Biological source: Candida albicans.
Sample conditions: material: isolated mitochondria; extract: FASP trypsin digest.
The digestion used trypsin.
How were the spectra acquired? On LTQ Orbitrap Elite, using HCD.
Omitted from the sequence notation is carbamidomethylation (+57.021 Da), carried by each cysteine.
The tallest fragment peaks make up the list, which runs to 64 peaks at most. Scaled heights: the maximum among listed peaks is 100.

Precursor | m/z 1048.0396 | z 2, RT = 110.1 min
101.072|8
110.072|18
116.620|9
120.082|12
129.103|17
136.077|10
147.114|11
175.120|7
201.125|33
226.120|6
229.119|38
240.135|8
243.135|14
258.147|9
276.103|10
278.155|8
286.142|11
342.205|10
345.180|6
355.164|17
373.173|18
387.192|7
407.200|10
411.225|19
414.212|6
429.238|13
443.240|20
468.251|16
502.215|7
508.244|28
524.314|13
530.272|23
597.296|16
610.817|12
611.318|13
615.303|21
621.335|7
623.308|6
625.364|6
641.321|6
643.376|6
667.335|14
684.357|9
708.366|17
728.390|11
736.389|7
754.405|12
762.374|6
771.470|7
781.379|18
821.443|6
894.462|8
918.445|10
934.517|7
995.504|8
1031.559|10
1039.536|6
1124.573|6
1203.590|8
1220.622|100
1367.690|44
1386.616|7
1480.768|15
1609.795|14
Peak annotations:
y1 175.120
y4 443.240
y5 530.272
y6 667.335
y7 781.379
y8 894.462
y9 995.504
y11 1220.622
y11²⁺ 610.817
y12 1367.690
y12²⁺ 684.357
y13 1480.768
b2 229.119
b3 286.142
b4 373.173
b6 615.303
b7 728.390
y11-NH3 1203.590
b4-H2O 355.164
b5-H2O 468.251
b6-H2O 597.296
a2 201.125
a3 258.147
a4 345.180
parent-NH3²⁺ 1039.536
internal PQ 226.120
internal IE 243.135
internal GSIE 387.192
imm(Q) 101.072
imm(H) 110.072
imm(F) 120.082
y11²⁺ iso1 611.318
Candidates, best first:
* DLGSIEIFPQTLNHSPNGR - very high
Modified residues: none; Chemical formula: C91H143N27O30; Calculated mass: 2094.0494 Da; Error: +7.3 ppm; Bond coverage: 13 of 18; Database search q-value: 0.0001; Organism: Candida albicans; Precursor neutral mass: 2094.065 Da